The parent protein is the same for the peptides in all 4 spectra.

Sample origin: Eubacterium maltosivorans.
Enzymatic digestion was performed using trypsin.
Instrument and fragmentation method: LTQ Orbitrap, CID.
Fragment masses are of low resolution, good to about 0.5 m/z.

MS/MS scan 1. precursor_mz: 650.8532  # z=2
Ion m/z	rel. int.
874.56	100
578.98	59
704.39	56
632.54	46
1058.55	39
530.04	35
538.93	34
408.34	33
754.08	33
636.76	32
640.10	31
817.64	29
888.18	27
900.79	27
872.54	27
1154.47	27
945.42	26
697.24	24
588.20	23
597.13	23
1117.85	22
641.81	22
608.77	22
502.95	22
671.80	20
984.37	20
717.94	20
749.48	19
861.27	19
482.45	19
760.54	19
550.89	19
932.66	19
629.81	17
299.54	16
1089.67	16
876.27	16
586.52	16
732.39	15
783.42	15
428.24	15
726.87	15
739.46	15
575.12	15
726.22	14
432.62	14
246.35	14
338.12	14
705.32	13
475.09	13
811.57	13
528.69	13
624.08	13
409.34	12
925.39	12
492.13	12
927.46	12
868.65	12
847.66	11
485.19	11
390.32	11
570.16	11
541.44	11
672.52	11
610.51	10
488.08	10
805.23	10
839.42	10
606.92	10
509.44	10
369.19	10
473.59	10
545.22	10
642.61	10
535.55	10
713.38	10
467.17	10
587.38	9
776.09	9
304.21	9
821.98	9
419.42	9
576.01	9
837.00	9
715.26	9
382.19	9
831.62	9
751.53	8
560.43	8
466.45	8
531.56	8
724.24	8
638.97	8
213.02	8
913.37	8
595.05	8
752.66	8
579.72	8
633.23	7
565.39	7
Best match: EIIAGIEEEGLK (prob. 99%)
Fragment matches: {"874.56": "y8", "704.39": "y6", "1058.55": "y10", "530.04": "y10^2", "945.42": "y9", "641.81": "p-H2O^2", "984.37": "b9", "586.52": "y11^2", "575.12": "y5", "338.12": "b3-H2O", "705.32": "y6 13C"}

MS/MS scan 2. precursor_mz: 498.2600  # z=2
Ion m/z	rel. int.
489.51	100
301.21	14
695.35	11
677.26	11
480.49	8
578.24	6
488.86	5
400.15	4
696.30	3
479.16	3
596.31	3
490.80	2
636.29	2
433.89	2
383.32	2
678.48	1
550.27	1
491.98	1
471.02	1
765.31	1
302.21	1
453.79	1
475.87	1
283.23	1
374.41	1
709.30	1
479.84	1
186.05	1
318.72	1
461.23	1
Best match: ETEHVVPGK (prob. 99%)
Fragment matches: {"489.51": "p-H2O^2", "301.21": "y3", "695.35": "b6", "677.26": "b6-H2O", "578.24": "b5-H2O", "400.15": "y4", "696.30": "b6 13C", "479.16": "b4-H2O", "596.31": "b5", "636.29": "y6"}

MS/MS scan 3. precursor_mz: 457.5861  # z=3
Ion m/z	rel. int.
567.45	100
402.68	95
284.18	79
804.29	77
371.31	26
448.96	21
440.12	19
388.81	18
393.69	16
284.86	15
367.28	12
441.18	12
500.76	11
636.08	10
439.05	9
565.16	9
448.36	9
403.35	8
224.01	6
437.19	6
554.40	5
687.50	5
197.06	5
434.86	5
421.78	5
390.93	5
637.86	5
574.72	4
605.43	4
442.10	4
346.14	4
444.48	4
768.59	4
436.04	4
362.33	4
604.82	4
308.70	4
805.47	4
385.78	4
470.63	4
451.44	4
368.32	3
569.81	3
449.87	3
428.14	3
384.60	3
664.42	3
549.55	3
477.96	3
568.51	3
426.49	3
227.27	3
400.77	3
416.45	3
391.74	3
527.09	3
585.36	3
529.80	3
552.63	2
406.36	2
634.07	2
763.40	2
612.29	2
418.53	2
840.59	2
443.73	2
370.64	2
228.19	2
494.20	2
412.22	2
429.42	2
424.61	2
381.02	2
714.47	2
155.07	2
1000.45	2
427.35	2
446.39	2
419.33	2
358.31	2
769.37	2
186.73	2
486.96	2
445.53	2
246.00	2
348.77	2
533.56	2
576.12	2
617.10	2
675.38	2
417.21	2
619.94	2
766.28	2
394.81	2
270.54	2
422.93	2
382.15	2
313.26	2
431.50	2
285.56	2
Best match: YAKGESPAPVPVR (prob. 99%)
Fragment matches: {"567.45": "y5", "402.68": "b8^2", "284.18": "y5^2", "804.29": "b8", "371.31": "y3", "393.69": "b8-H2O^2", "367.28": "b7^2", "500.76": "b10^2", "636.08": "b6", "805.47": "b8 13C", "568.51": "y5 13C"}

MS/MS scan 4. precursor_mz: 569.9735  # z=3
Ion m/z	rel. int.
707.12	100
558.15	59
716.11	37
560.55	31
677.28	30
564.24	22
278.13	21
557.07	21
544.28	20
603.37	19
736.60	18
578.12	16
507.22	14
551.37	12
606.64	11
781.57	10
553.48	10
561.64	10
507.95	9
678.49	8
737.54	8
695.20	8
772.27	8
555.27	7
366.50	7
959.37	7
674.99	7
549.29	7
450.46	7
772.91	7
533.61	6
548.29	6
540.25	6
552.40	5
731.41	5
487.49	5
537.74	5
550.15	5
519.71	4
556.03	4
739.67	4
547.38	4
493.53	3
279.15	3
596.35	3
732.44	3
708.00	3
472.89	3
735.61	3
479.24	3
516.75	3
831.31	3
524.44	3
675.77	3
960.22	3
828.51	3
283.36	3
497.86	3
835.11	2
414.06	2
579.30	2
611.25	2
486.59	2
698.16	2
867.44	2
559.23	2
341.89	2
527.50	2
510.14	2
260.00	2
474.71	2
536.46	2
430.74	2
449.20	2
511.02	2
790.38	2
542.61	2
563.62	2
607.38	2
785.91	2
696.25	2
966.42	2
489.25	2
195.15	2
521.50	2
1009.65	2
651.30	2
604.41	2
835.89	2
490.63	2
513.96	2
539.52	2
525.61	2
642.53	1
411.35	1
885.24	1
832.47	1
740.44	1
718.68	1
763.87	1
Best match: ETEHVVPGKKPVEMK (prob. 99%)
Fragment matches: {"707.12": "b13-H2O^2", "716.11": "b13^2", "677.28": "b6-H2O", "564.24": "p-H2O^3", "278.13": "y2", "557.07": "y10^2", "544.28": "b10-H2O^2", "603.37": "y5", "578.12": "b5-H2O", "507.22": "y9^2", "606.64": "y11^2", "781.57": "b14^2", "553.48": "b10^2", "695.20": "b6", "674.99": "y12^2", "731.41": "y6", "596.35": "b5", "732.44": "y6 13C", "579.30": "b5-H2O 13C", "696.25": "b6 13C", "604.41": "y5 13C"}

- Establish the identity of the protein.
  Propanediol dehydratase medium subunit PduD (pduD, A0A4P9C8G2).

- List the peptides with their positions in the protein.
  EIIAGIEEEGLK (88-99), YAKGESPAPVPVR (173-185), ETEHVVPGK (205-213), ETEHVVPGKKPVEMK (205-219).

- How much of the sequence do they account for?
  40 out of 223 residues (18%).